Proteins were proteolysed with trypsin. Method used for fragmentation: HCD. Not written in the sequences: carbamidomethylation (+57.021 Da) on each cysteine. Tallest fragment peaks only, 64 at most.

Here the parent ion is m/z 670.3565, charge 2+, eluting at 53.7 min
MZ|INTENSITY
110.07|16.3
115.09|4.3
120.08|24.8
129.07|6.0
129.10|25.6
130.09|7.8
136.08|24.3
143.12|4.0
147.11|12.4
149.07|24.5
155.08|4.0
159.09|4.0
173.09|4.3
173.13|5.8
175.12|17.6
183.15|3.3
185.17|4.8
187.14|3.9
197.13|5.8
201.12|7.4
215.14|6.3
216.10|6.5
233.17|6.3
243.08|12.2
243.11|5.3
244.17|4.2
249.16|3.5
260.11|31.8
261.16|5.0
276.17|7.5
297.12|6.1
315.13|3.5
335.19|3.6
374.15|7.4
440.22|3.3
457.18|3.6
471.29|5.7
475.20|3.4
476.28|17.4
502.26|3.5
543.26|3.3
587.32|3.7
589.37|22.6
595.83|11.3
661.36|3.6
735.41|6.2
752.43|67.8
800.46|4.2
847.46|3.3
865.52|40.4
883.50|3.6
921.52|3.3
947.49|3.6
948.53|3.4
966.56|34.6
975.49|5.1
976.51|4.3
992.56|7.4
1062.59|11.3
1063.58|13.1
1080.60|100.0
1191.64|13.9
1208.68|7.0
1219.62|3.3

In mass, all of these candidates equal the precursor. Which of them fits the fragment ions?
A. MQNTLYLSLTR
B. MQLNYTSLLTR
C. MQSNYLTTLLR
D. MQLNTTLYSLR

Result: A, MQNTLYLSLTR. Count of matched b and y ions: 11 for A, 6 for B, 4 for C and 5 for D.

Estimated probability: 99%
Ion assignments:
175.12: y1
276.17: y2
476.28: y4
589.37: y5
752.43: y6
865.52: y7
966.56: y8
1080.60: y9
260.11: b2
374.15: b3
475.20: b4
1062.59: y9-H2O
1063.58: y9-NH3
1191.64: y10-NH3
595.83: y10-H2O^2+
243.08: b2-NH3
457.18: b4-H2O
173.13: internal LS-CO
187.14: internal TL-CO
197.13: internal TL-H2O
201.12: internal LS
215.14: internal TL
216.10: internal NT
243.11: internal QN
136.08: Y immonium